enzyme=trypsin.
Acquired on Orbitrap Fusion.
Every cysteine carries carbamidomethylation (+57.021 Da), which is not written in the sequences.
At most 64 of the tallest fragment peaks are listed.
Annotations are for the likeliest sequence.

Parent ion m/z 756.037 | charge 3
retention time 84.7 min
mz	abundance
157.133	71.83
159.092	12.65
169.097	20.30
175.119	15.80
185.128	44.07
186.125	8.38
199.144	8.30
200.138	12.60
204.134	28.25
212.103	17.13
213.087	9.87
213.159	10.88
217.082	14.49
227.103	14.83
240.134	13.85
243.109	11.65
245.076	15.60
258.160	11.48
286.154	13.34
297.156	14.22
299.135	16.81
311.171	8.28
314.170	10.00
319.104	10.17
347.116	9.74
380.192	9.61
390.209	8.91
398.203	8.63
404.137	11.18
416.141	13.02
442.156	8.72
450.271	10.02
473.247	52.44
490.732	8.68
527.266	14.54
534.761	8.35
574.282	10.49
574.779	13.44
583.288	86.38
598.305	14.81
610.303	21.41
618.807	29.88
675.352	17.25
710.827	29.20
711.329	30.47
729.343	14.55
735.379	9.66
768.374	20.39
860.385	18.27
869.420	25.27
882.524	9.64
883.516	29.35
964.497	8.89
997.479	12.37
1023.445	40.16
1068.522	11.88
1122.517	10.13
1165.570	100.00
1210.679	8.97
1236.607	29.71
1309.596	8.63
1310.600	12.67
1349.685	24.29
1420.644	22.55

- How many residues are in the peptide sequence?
  21 residues in total.

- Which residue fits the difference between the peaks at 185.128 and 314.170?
  Subtraction gives 129.042, which matches the residue mass of glutamate (E) (129.043).

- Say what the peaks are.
  a2 157.133; immonium W 159.092; internal AP 169.097; y1 175.119; b2 185.128; internal PN 212.103; internal VL 213.159; internal APA 240.134; internal WV-CO 258.160; internal WV 286.154; internal PAQ 297.156; internal PNS 299.135; b3 314.170; internal TGC 319.104; internal CW 347.116; internal PAQT 398.203; internal GCW 404.137; y4 473.247; y9-NH3^2 490.732; y10^2 534.761; y11-H2O^2 574.282; y11-NH3^2 574.779; y11^2 583.288; y5 610.303; y12^2 618.807; y13^2 675.352; y7 768.374; y8 869.420; y9 997.479; y10 1068.522; y11 1165.570; y12 1236.607; y13 1349.685

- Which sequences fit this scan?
  AIETGCWVLAPAQTGTHPNSR, probability 0.99
Probably mixed in: DENGAVMEPNSVYMMAHSGAR, charge 3, m/z 755.99; its peaks: b2 245.076; y4 390.209; b4 416.141; y5 527.266; y6 598.305; y7 729.343; y8 860.385; y9 1023.445; y10 1122.517; y13 1420.644